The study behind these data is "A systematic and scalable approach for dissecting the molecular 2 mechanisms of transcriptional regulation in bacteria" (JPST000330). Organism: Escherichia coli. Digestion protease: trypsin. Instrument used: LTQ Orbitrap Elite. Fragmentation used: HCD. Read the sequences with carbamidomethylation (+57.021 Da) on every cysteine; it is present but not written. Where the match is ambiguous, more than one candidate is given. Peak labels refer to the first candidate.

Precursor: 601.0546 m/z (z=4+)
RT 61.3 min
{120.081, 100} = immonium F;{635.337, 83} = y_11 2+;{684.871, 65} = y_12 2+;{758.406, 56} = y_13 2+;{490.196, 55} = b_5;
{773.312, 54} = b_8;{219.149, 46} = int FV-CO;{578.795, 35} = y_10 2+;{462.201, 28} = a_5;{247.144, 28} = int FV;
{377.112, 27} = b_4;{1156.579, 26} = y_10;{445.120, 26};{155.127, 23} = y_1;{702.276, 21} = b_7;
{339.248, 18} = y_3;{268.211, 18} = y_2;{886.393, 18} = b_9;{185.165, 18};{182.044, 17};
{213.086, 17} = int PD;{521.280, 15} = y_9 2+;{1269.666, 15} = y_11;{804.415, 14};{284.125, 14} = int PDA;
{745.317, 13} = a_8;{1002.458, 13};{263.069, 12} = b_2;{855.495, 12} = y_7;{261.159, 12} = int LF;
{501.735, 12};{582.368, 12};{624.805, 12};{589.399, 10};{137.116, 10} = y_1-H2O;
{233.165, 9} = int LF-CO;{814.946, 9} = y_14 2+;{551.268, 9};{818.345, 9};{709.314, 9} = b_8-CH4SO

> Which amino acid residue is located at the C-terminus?
Lysine [K].

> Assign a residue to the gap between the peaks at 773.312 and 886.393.
Spacing 113.081 -> leucine or isoleucine (L/I), residue mass 113.084.

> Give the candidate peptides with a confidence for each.
1. DM(ox)GGLPDALFVIDADHEHIAIK(+8)	99%

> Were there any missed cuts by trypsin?
There are none.

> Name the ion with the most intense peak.
m/z 120.081, ion immonium F, the immonium ion of phenylalanine.